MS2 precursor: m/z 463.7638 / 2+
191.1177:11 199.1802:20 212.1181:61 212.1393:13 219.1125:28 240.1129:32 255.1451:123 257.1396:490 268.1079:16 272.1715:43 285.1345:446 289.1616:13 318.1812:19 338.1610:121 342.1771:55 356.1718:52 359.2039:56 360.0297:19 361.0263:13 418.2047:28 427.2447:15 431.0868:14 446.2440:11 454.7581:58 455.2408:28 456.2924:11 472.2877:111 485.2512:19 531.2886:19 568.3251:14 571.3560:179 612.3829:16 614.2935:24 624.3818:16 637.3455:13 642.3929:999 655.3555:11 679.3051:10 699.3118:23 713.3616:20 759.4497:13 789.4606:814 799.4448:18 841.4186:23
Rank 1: HFAVLSPR [secure]
Modifications: none; Calculated mass: 925.5134 Da; Mass error: -0.4 ppm; Explained intensity: 89%; Bonds covered: 6 of 7; Source protein: Large ribosomal subunit protein mL40 (CTHT_0031280, G0S4K0); Residues: 79-86; Species: Chaetomium thermophilum; Stretches of unproven order: P7-R8
Assignments: y6 = 642.3929; y7 = 789.4606; a2 = 257.1396; b2 = 285.1345; y5 = 571.3560; y2-NH3 = 255.1451; b3-H2O = 338.1610; y4 = 472.2877; precursor-H2O^2+ = 454.7581; y3 = 359.2039; y3-NH3 = 342.1771; b3 = 356.1718; y2 = 272.1715; b4 = 455.2408; int FA = 219.1125; int FAV = 318.1812; y6-H2O = 624.3818; a4 = 427.2447; b5 = 568.3251; b6-H2O = 637.3455; b6 = 655.3555; int FA-CO = 191.1177

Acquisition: Organism: Thermochaetoides thermophila. Enzymatic digestion was performed using trypsin. These are HCD spectra acquired on Orbitrap Fusion Lumos.